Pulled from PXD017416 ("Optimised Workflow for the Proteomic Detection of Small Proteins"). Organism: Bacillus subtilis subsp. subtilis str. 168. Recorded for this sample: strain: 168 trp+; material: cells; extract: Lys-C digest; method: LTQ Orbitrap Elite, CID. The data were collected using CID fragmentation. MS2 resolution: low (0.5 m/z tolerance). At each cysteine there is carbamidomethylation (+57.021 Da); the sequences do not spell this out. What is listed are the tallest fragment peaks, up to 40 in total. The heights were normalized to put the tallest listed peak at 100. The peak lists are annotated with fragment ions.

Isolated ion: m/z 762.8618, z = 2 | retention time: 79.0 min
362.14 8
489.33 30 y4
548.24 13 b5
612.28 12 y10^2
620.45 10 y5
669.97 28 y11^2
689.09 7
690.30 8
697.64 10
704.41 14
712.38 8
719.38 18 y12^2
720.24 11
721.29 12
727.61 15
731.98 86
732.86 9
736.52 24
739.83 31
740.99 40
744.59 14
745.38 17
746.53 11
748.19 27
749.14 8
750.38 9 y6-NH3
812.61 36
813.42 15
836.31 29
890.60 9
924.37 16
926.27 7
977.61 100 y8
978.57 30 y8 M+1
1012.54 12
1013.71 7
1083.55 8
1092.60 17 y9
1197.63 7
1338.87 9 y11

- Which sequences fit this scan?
  SVDMDPIFMERGK, 99%